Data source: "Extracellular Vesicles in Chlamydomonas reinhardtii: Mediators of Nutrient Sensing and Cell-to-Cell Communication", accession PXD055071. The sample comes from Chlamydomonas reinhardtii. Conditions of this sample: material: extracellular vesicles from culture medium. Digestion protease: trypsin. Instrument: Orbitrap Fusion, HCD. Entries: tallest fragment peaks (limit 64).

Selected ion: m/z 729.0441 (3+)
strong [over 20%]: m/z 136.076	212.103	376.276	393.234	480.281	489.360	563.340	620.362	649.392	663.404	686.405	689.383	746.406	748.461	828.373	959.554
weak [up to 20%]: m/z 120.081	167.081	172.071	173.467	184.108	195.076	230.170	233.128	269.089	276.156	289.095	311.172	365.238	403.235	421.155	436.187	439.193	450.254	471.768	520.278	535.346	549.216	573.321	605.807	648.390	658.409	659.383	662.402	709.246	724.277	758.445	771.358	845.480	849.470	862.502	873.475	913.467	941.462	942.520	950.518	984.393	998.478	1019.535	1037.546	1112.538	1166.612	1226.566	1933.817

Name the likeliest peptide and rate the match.
[+229.1629]-YGLGC[+47.9847]GIGNNPNVC[+57.0215]LK[+229.1629]
Estimated confidence: 90%

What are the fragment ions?
m/z 136.076: Y immonium
m/z 172.071: internal GN
m/z 184.108: internal NP-CO
m/z 212.103: internal NP
m/z 230.170: tag ion
m/z 311.172: internal PNV
m/z 365.238: a1
m/z 376.276: y1
m/z 393.234: b1
m/z 450.254: b2
m/z 471.768: y6-NH3²⁺
m/z 480.281: y6²⁺
m/z 489.360: y2
m/z 535.346: a3
m/z 563.340: b3
m/z 620.362: b4
m/z 649.392: y3
m/z 748.461: y4
m/z 771.358: b5
m/z 828.373: b6
m/z 845.480: y5-NH3
m/z 862.502: y5
m/z 913.467: a7
m/z 941.462: b7
m/z 942.520: y6-NH3
m/z 959.554: y6
m/z 998.478: b8
m/z 1226.566: b10

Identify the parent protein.
Pherophorin domain-containing protein (CHLRE_06g258800v5, A0A2K3DMI5), residues 405 to 420; number of other genes with the same peptide: 1.